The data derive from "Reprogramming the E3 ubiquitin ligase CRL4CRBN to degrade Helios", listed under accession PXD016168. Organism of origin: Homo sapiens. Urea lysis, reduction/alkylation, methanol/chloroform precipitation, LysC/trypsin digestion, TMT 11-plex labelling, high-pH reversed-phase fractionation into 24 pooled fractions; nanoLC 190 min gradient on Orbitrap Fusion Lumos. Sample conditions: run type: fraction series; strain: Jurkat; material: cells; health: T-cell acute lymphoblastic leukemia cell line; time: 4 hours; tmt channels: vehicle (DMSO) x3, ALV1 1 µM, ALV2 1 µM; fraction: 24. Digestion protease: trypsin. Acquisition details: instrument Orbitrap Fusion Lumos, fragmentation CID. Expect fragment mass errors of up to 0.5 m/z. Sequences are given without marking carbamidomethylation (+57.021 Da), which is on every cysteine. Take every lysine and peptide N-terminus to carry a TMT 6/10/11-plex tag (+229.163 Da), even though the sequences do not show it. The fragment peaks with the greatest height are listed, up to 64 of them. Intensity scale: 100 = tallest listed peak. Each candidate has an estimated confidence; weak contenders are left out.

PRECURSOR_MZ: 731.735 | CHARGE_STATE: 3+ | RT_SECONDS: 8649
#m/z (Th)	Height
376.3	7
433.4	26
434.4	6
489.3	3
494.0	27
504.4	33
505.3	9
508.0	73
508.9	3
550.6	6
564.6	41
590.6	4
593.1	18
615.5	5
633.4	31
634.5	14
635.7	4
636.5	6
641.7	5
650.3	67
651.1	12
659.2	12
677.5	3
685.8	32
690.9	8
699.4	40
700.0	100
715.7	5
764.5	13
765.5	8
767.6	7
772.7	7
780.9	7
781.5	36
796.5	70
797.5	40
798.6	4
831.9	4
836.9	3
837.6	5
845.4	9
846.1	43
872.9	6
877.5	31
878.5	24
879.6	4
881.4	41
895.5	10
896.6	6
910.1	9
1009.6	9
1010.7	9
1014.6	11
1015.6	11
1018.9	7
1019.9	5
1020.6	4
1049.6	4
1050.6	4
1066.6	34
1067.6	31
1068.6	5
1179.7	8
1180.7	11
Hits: {"QMFQLHIGNVYEAGK": "almost certain"}
Formula: C94[13C]8H159N23[15N]2O26S
Calculated mass: 2192.1818 Da
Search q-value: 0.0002
From protein: HAUS augmin-like complex subunit 6 (HAUS6, Q7Z4H7)
Position in protein: 287-301
Taxon: Homo sapiens
Precursor neutral mass: 2192.183 Da
Residues the ladder does not order: Q1-M2
Annotated peaks: y1 376.3 | y2 433.4 | y2 13C 434.4 | b2 489.3 | y3 504.4 | b6²⁺ 508.0 | b7²⁺ 564.6 | y9²⁺ 590.6 | b8²⁺ 593.1 | y4-H2O 615.5 | y4 633.4 | y4 13C 634.5 | b3 636.5 | b9²⁺ 650.3 | y10²⁺ 659.2 | b10²⁺ 699.4 | b4 764.5 | b4 13C 765.5 | b11²⁺ 780.9 | y5 796.5 | y5 13C 797.5 | b12²⁺ 845.4 | b5 877.5 | b13²⁺ 881.4 | y6 895.5 | y6 13C 896.6 | y7 1009.6 | b6 1014.6 | y8-NH3 1049.6 | y8 1066.6 | y9 1179.7